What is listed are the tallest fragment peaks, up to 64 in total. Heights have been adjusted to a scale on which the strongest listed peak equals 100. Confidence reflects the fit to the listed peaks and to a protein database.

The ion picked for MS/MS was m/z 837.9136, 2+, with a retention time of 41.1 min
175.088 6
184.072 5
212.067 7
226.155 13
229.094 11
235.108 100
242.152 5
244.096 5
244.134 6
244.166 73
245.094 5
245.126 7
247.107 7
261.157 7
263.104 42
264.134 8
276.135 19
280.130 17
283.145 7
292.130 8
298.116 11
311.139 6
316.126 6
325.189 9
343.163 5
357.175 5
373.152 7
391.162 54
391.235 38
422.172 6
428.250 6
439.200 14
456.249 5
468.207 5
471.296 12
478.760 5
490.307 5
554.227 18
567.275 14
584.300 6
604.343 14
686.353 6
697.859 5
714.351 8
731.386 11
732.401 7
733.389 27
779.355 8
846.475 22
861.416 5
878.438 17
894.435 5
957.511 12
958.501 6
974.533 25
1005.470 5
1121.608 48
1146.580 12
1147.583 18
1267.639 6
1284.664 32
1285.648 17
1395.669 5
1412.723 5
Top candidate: DFQYFQLENVFPK
Probability: 99%
Mods: none
Elemental formula: C81H111N17O22
Calculated monoisotopic mass: 1673.8090 Da
Share of listed intensity explained: 70%
Neutral mass: 1673.813 Da
Residues the ladder does not order: D1-F2, P12-K13
Interpreted peaks: 244.166 -> y2 | 391.235 -> y3 | 490.307 -> y4 | 604.343 -> y5 | 733.389 -> y6 | 846.475 -> y7 | 974.533 -> y8 | 1121.608 -> y9 | 1284.664 -> y10 | 1412.723 -> y11 | 263.104 -> b2 | 391.162 -> b3 | 554.227 -> b4 | 226.155 -> y2-18 | 957.511 -> y8-17 | 478.760 -> y8-18(2+) | 1267.639 -> y10-17 | 697.859 -> y11-18(2+) | 245.094 -> b2-18 | 373.152 -> b3-18 | 235.108 -> a2 | 242.152 -> int(QL) | 244.096 -> int(EN) | 264.134 -> int(QY-28) | 276.135 -> int(FQ) | 283.145 -> int(YF-28) | 292.130 -> int(QY) | 311.139 -> int(YF) | 343.163 -> int(ENV) | 357.175 -> int(LEN) | 439.200 -> int(FQY) | 456.249 -> int(LENV)

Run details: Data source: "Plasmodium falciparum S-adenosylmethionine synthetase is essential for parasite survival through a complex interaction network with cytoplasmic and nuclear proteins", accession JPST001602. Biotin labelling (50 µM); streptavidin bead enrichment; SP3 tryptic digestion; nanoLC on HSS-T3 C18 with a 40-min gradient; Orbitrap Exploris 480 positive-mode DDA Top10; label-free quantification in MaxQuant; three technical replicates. Sample conditions: organism: Plasmodium falciparum; strain: NF54; extract: streptavidin pull-down of biotinylated proteins; method: nanoLC-MS/MS Orbitrap Exploris 480 DDA positive mode. The enzyme used for digestion was trypsin. MS2 fragmentation method: HCD.